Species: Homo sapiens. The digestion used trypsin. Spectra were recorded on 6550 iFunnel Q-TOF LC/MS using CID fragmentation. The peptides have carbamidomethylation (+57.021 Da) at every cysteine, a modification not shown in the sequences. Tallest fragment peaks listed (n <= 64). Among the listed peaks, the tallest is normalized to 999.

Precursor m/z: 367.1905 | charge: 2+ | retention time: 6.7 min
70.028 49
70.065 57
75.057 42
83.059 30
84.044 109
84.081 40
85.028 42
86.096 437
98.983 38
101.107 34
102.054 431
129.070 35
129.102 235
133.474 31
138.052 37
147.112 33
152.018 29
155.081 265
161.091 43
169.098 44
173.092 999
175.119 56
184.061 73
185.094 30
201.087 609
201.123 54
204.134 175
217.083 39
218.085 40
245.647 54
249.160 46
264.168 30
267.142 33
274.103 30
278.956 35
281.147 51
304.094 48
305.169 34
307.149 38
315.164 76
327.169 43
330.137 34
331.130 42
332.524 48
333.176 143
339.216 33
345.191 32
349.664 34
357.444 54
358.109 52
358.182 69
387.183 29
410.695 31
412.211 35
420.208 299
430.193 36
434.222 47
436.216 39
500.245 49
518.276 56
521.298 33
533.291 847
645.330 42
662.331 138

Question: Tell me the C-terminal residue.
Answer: K = lysine.

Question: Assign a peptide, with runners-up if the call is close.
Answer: AELSEGK - 0.99

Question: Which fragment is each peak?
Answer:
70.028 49 unassigned
70.065 57 unassigned
75.057 42 unassigned
83.059 30 unassigned
84.044 109 immonium E-H2O
84.081 40 immonium K-NH3
85.028 42 unassigned
86.096 437 immonium L/I
98.983 38 unassigned
101.107 34 immonium K
102.054 431 immonium E
129.070 35 unassigned
129.102 235 y1-H2O
133.474 31 unassigned
138.052 37 unassigned
147.112 33 y1
152.018 29 unassigned
155.081 265 unassigned
161.091 43 unassigned
169.098 44 unassigned
173.092 999 a2
175.119 56 unassigned
184.061 73 unassigned
185.094 30 unassigned
201.087 609 b2
201.123 54 int. LS
204.134 175 y2
217.083 39 int. SE
218.085 40 unassigned
245.647 54 unassigned
249.160 46 unassigned
264.168 30 unassigned
267.142 33 unassigned
274.103 30 int. SEG
278.956 35 unassigned
281.147 51 unassigned
304.094 48 unassigned
305.169 34 unassigned
307.149 38 unassigned
315.164 76 y3-H2O
327.169 43 unassigned
330.137 34 unassigned
331.130 42 unassigned
332.524 48 unassigned
333.176 143 y3
339.216 33 unassigned
345.191 32 unassigned
349.664 34 unassigned
357.444 54 unassigned
358.109 52 unassigned
358.182 69 precursor-H2O^2
387.183 29 int. LSEG
410.695 31 unassigned
412.211 35 unassigned
420.208 299 y4
430.193 36 unassigned
434.222 47 unassigned
436.216 39 unassigned
500.245 49 unassigned
518.276 56 unassigned
521.298 33 unassigned
533.291 847 y5
645.330 42 unassigned
662.331 138 y6

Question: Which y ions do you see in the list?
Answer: y1, y2, y3, y4, y5 and y6.

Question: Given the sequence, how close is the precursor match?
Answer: Against the calculated m/z of 367.1900, the error is +1.4 ppm.

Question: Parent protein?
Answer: Tropomyosin alpha-1 chain (TPM1, P09493), residues 183 to 189.

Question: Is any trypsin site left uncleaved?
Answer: Zero missed sites.